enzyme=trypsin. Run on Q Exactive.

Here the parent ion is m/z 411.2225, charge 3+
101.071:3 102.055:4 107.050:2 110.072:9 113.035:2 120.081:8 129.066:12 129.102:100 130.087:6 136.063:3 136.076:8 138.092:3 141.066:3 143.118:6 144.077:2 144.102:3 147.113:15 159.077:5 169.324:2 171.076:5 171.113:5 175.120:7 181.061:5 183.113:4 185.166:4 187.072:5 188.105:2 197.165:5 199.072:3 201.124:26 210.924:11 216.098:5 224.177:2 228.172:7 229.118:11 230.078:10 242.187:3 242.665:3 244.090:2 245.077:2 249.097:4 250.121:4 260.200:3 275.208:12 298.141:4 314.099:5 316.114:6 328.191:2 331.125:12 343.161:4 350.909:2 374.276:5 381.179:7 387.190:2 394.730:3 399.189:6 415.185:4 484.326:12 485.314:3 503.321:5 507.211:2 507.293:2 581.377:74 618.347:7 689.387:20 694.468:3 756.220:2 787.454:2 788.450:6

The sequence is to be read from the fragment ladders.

The neutral mass of the precursor (m/z 411.2225, 3+) is 1230.646 Da.

y ladder, read from the C-terminal end, beginning with water plus a proton (19.018):
y1 147.113: +128.095 = K
y2 275.208: +128.095 = K
y3 374.276: +99.068 = V
y4 503.321: +129.045 = a gap consistent with E
y5 618.347: +115.026 = D
y6 689.387: +71.040 = A
y7 788.450: +99.063 = V
The last y ion falls 443.20 short of MH+, which corresponds to a stretch of undetermined residues

b ions: N-terminus first, starting mass one proton (1.007):
b2 216.098: +215.091 = a gap that fits N + T, or Q + S (order open)
b3 331.125: +115.027 = D

Between the cleavages of b 331.125 and y 788.450, by the precursor mass: 113.09 = L/I

Reading, N- to C-terminus: <215.091>DLVAD<129.045>VKK (unresolved stretches are given as masses). Read L as L or I.

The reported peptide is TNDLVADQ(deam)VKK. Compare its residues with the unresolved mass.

Gap 215.091 -> TN (215.091)
Gap 129.045 -> Q(deam) (129.043)
Total: 1230.646 Da calculated, 1230.646 Da from the precursor.

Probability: 99%
Peaks accounted for:
ion	m/z
y(1)-H2O	129.102
y(6)	689.387
y(1)	147.113
y(2)	275.208
b(3)	331.125
y(5)	618.347
y(1)-NH3	130.087
y(7)	788.450
b(2)	216.098
b(3)-NH3	314.099
y(3)	374.276
y(4)	503.321
y(7)^2+	394.730
b(2)-NH3	199.072
a(2)	188.105